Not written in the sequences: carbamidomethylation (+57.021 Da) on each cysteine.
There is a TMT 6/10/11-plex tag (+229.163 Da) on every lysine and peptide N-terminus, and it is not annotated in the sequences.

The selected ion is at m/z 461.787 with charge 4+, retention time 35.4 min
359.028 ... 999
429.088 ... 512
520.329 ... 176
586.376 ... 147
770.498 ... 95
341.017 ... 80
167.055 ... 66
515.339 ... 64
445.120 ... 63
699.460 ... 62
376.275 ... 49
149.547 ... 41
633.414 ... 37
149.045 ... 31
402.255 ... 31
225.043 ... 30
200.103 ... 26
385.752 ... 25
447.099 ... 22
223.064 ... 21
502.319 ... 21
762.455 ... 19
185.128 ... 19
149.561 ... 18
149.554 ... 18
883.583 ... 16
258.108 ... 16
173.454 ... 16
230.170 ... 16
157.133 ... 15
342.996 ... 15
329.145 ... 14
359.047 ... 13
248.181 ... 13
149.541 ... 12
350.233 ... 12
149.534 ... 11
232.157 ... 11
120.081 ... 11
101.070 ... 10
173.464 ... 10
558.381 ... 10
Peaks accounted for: y1 (376.275), y2²⁺ (232.157), y3 (520.329), y4 (633.414), y5 (762.455), b2 (402.255), b3 (515.339), b4 (586.376), b5 (699.460), b6 (770.498), b7 (883.583), y3-H2O (502.319), a4 (558.381), AQE internal (329.145), Q immonium (101.070), tag ion (230.170)
Top candidate: TALALAIAQELGSK
Chance of being right: 99%
Modifications: only the fixed ones; Chemical formula: C77[13C]8H148N18[15N]2O24; Matched intensity: 27%; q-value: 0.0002; Source protein: RuvB-like 1 (RUVBL1, Q9Y265); Location: 77-90

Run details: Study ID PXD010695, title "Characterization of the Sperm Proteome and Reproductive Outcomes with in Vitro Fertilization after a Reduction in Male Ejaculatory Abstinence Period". The sample was taken from Homo sapiens. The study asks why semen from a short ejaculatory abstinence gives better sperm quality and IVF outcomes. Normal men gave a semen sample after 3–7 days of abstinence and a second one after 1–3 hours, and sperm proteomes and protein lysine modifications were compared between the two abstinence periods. Sample details: material: sperm from semen; clinical group: normal. The digest was prepared with trypsin. For these measurements the instrument was Orbitrap Fusion and fragmentation was done by HCD.